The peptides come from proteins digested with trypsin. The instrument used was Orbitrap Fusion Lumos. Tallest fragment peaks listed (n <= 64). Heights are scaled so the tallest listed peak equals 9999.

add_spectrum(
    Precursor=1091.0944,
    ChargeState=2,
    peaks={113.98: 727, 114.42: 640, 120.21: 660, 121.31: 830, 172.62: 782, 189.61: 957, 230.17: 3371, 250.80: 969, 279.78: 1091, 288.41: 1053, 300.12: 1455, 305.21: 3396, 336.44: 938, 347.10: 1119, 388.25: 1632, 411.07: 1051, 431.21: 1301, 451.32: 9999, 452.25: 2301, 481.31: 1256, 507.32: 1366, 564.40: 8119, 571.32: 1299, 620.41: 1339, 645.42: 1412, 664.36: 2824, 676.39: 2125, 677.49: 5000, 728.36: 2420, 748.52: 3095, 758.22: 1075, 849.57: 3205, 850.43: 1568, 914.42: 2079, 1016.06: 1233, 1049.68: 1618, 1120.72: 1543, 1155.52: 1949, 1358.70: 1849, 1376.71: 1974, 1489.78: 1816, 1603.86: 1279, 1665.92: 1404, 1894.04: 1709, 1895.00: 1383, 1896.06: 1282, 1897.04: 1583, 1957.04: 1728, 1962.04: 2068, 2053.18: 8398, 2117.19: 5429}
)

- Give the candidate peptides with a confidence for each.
  (tmtpro)-M(ox)FEGEM(ox)ASLTAILK(tmtpro) 99%

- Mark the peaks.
  451.32 → y1
564.40 → y2
677.49 → y3
305.21 → cleaved tag
849.57 → y5
748.52 → y4
664.36 → b3-CH4SO
728.36 → b3
452.25 → b1
914.42 → b5
1155.52 → b8-CH4SO
1049.68 → y7
850.43 → b5-CH4SO
1120.72 → y8
571.32 → a2

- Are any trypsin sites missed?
  No missed sites.